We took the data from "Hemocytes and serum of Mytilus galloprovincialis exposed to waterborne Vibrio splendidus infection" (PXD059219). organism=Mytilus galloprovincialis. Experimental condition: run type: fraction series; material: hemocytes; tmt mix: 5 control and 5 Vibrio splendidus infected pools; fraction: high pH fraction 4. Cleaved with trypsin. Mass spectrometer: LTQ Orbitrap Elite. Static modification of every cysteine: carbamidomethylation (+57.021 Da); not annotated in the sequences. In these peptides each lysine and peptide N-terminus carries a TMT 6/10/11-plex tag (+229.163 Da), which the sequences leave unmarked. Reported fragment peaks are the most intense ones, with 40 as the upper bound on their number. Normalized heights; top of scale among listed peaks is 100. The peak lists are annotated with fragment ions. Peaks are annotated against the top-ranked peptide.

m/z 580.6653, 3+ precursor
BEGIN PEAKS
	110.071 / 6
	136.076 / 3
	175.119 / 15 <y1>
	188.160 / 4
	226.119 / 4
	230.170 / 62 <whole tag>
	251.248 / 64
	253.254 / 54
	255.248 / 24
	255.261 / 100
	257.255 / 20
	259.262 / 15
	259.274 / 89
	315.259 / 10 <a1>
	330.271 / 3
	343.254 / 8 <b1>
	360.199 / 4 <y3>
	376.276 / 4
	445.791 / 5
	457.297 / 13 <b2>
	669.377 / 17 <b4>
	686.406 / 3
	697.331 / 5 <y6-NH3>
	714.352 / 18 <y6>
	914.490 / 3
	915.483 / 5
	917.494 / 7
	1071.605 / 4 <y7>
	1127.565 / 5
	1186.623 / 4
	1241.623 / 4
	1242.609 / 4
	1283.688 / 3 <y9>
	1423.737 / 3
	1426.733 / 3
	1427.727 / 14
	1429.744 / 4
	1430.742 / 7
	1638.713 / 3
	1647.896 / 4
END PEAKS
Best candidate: INPDKPQENAR [99%]
Chemical formula: C69[13C]8H128N20[15N]2O23 | Calculated monoisotopic mass: 1738.9732 Da | Mass error: +0.5 ppm | Cleavages seen: 6 of 10 | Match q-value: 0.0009